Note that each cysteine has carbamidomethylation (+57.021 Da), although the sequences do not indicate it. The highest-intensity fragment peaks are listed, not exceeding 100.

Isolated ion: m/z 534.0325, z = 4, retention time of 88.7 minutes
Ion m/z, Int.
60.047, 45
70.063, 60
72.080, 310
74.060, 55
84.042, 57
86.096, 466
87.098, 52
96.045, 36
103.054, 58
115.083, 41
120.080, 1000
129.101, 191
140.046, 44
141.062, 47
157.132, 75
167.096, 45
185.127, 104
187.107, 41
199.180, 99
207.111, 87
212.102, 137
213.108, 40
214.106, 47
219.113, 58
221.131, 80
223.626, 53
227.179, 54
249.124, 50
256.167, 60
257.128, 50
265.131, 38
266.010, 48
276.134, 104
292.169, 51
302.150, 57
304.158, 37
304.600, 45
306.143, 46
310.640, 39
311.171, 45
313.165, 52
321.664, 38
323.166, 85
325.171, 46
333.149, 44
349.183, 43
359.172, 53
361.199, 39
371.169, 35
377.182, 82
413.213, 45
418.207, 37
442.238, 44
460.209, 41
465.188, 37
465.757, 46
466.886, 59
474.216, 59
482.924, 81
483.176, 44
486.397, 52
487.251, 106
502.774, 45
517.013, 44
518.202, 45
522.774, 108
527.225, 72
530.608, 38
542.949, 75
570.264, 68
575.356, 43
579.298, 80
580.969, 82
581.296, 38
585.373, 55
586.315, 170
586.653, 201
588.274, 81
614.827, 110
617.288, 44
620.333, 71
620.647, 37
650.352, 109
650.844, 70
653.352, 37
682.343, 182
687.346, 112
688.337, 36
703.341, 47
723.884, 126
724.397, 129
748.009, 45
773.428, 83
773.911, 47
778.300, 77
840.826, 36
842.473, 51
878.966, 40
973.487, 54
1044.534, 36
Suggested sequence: AGFTPNVFAALAYKPSHWR (confidence 99%)
Precursor mass error: +2.5 ppm; Explained intensity: 56%; Backbone bonds with an ion: 10 of 18; From protein: Alkylhydroperoxidase (HFX_1239, I3R3Z2); Location: 32-50; Species: Haloferax mediterranei; Order not fixed by the main ion series: A1-F3, P5-N6, A10-L11, Y13-K14, P15-H17, W18-R19
Assignments: imm(P) at 70.063, imm(V) at 72.080, imm(T) at 74.060, imm(L/I) at 86.096, imm(L/I) 13C at 87.098, imm(F) at 120.080, int. AL-CO at 157.132, int. AL at 185.127, int. PN at 212.102, int. FA at 219.113, int. FT at 249.124, int. AAL at 256.167, b3 at 276.134, int. GFT at 306.143, int. PNV at 311.171, y7³⁺ at 325.171, b4-H2O at 359.172, y2 at 361.199, b4 at 377.182, y12³⁺ at 482.924, y7²⁺ at 487.251, y8²⁺ at 522.774, b6-H2O at 570.264, y15³⁺ at 586.315, y15³⁺ 13C at 586.653, b6 at 588.274, y10²⁺ at 614.827, y11²⁺ at 650.352, y5 at 682.343, b7 at 687.346, y12²⁺ at 723.884, y13²⁺ at 773.428, y15²⁺ at 878.966, y7 at 973.487, y8 at 1044.534

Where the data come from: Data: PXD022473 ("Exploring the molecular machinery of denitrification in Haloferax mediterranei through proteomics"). The sample material stems from Haloferax mediterranei ATCC 33500. Proteolytic enzyme: trypsin. Which fragmentation method? CID.